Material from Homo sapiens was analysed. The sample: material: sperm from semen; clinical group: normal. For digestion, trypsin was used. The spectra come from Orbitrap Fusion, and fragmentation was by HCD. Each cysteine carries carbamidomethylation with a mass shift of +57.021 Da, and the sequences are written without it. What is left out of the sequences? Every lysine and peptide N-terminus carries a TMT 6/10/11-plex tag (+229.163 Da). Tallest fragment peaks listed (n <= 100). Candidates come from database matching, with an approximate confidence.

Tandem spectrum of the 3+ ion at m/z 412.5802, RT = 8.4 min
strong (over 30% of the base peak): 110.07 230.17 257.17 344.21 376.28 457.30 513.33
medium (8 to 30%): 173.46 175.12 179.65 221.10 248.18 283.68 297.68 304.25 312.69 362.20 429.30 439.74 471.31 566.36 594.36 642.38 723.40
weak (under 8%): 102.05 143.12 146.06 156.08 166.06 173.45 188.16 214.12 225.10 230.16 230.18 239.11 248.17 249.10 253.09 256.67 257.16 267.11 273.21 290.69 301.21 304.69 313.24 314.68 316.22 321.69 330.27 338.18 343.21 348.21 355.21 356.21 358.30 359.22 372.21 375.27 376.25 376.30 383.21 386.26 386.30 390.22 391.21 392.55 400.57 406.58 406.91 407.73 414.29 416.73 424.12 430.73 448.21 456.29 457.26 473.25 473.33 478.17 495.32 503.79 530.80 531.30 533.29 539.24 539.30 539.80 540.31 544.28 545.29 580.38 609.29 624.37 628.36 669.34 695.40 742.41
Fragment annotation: imm H = 110.07, intact tag = 230.17, y(2)++ = 257.17, a(1) = 273.21, b(1) = 301.21, b(4)++ = 304.69, y(3)++ = 314.68, b(5)++ = 362.20, y(1) = 376.28, y(4)++ = 383.21, a(2) = 386.30, p-H2O+++ = 406.58, p-H2O+++ isotope = 406.91, b(2) = 414.29, b(6)++ = 430.73, b(3) = 471.31, y(2)-H2O = 495.32, y(2) = 513.33, y(3) = 628.36, a(5) = 695.40, b(5) = 723.40
ID: AIGHDHK (99%)
Modifications: only the fixed ones; Theoretical neutral mass: 1234.7188 Da; Precursor error: -0.0 ppm; Intensity explained: 48%; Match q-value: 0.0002; Protein's organism: Homo sapiens; Stretches of unproven order: none